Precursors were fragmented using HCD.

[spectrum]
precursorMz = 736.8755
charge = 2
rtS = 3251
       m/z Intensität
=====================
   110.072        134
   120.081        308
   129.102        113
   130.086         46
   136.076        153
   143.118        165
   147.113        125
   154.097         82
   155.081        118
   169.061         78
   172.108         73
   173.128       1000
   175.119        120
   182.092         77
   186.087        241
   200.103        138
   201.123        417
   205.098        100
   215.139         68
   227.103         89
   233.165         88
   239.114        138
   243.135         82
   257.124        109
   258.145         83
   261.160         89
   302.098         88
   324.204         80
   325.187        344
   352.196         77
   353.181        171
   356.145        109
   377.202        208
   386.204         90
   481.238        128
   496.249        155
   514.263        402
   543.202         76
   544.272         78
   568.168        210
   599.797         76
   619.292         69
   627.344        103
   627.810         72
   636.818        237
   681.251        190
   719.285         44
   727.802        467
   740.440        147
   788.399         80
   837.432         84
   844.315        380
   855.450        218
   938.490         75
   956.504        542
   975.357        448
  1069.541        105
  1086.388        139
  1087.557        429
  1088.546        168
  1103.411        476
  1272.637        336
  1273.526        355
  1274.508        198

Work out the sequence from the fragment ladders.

Given a precursor m/z of 736.8755 and a charge of 2+, the neutral mass equals 1471.736 Da.

With water plus a proton (19.018) as the starting point, the y ladder from the C-terminus reads:
y1 147.113: +128.095 = K
y3 377.202: +230.089 = a gap, perhaps E + T, or M + V
y4 514.263: +137.061 = H
y5 627.344: +113.081 = L/I
y6 740.440: +113.096 = L/I
y7 855.450: +115.010 = D
y8 956.504: +101.054 = T
y9 1087.557: +131.053 = M
y11 1272.637: +185.080 = a gap, perhaps A + N, or G + Q
MH+ exceeds the last y ion by 200.11, corresponding to a gap, perhaps L/I + S, or T + V

Stepping through the b ions from the N-terminus, beginning from a proton (1.007):
b2 201.123: +200.116 = a gap, perhaps L/I + S, or T + V
b3 258.145: +57.022 = G
b4 386.204: +128.059 = Q

Reading, N- to C-terminus: [200.116]GQMTDLLH[230.089]K (unresolved stretches are given as masses). L stands for leucine or isoleucine, which have the same mass.

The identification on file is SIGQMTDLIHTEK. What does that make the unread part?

200.116 Da is SI, whose residues add up to 200.116.
230.089 Da is TE, whose residues add up to 230.090.
The whole peptide comes to 1471.734 Da, against 1471.736 measured.

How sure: very strong, 99%
Annotation: y(1) = 147.113 | y(3) = 377.202 | y(4) = 514.263 | y(5) = 627.344 | y(6) = 740.440 | y(7) = 855.450 | y(8) = 956.504 | y(9) = 1087.557 | y(9)^2 = 544.272 | y(11) = 1272.637 | y(11)^2 = 636.818 | b(2) = 201.123 | b(3) = 258.145 | b(4) = 386.204 | y(1)-H2O = 129.102 | y(1)-NH3 = 130.086 | y(4)-H2O = 496.249 | y(8)-H2O = 938.490 | y(9)-H2O = 1069.541 | y(10)-NH3^2 = 599.797 | y(11)-H2O^2 = 627.810 | a(2) = 173.128 | int(GQ) = 186.087 | int(HT) = 239.114 | int(IHT) = 352.196 | int(IHTE) = 481.238 | immonium H = 110.072